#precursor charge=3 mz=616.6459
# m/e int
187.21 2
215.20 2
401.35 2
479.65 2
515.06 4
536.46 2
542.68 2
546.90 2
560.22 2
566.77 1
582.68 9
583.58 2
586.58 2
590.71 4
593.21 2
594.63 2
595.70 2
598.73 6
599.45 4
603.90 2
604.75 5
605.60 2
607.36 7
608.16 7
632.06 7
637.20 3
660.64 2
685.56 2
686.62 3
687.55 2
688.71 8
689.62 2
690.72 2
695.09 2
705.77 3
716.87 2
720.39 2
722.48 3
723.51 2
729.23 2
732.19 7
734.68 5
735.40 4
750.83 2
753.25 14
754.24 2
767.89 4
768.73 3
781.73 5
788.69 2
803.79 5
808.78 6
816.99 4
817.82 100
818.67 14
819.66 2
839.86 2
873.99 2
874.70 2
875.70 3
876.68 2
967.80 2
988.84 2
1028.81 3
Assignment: TLEELVADGDSSLENKK
Estimated confidence: 90%
Mods: none
Calculated monoisotopic mass: 1846.9160 Da
Precursor error: -0.1 ppm
Share of listed intensity explained: 46%
Cleavages seen: 6 of 16
Measured neutral mass: 1846.916 Da
Assignments:
m/z 187.21: a2
m/z 215.20: b2
m/z 546.90: y10 2+
m/z 582.68: y11 2+
m/z 632.06: y12 2+
m/z 685.56: b6
m/z 688.71: y13 2+
m/z 753.25: y14 2+
m/z 817.82: y15 2+

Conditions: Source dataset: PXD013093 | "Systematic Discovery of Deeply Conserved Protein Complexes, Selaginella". Source organism: Selaginella moellendorffii. Recorded for this sample: run type: fraction series; material: green tissue; extract: native protein extract, size exclusion chromatography; fraction: SEC fraction 20. Digestion protease: trypsin. Instrument of acquisition: Orbitrap Fusion Lumos. MS2 resolution: low (0.5 m/z tolerance).